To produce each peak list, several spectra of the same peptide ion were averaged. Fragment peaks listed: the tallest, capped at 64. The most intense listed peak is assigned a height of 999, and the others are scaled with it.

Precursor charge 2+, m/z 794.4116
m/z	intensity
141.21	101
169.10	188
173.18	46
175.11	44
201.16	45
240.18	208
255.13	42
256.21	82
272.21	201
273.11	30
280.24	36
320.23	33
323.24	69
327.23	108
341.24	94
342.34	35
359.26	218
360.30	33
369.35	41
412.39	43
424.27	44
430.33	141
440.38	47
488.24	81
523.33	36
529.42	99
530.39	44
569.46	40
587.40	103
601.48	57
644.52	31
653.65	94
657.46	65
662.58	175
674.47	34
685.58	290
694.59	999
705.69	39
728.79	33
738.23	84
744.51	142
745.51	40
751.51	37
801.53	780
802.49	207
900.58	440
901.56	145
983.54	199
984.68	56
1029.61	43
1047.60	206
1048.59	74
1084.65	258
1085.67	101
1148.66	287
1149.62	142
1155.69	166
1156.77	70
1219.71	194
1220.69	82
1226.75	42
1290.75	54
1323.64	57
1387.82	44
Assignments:
* 173.18 = a2
* 175.11 = y1
* 201.16 = b2
* 255.13 = y2-NH3
* 272.21 = y2
* 280.24 = b3-H2O
* 341.24 = y3-H2O or a4
* 359.26 = y3
* 360.30 = y3 isotope
* 369.35 = b4
* 430.33 = y4
* 440.38 = b5
* 523.33 = b6-H2O
* 529.42 = y5
* 530.39 = y5 isotope
* 601.48 = y12-H2O 2+
* 657.46 = y6
* 685.58 = y14-H2O 2+
* 694.59 = y14 2+
* 738.23 = y15 2+
* 744.51 = y7
* 745.51 = y7 isotope
* 801.53 = y8
* 802.49 = y8 isotope
* 900.58 = y9
* 901.56 = y9 isotope
* 1029.61 = y10-H2O
* 1047.60 = y10
* 1048.59 = y10 isotope
* 1148.66 = y11
* 1149.62 = y11 isotope
* 1219.71 = y12
* 1220.69 = y12 isotope
* 1290.75 = y13
* 1387.82 = y14
Matches: {"ISPAATM(ox)VGSQVASPR": "99%"}
Modifications: oxidation on M7
Elemental formula: C66H114N20O23S
Theoretical neutral mass: 1586.8086 Da
Cleavages seen: 15 of 15

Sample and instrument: The sample comes from Zea mays. Peptides were fragmented with HCD. Fragment masses are of low resolution, good to about 0.5 m/z.